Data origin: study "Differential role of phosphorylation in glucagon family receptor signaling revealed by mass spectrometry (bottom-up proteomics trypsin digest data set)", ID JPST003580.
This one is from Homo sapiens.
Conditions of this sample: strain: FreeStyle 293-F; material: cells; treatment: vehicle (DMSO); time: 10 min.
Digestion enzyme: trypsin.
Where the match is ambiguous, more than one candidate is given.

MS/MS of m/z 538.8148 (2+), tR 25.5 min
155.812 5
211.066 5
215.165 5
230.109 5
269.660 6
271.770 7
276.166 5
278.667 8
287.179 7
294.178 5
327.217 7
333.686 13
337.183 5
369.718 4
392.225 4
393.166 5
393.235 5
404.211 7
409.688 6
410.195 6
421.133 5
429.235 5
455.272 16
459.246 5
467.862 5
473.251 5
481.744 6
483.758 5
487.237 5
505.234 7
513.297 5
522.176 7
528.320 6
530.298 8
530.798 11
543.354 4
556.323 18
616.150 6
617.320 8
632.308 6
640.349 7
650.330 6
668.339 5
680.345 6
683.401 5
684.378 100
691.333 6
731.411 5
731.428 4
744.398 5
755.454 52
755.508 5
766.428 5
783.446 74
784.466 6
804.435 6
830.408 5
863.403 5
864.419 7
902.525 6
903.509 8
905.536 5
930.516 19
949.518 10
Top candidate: [+57.0215]-RLQTQVFK
P(correct): 50%
Measured neutral mass: 1075.615 Da
Fragment assignments:
* 269.660 = b4-H2O 2+
* 278.667 = b4 2+
* 294.178 = y2
* 327.217 = b2
* 333.686 = b5-H2O 2+
* 392.225 = b6 2+
* 455.272 = b3
* 530.298 = parent-NH3 2+
* 556.323 = b4
* 684.378 = b5
* 755.454 = a6
* 766.428 = b6-NH3
* 783.446 = b6
* 902.525 = a7
* 930.516 = b7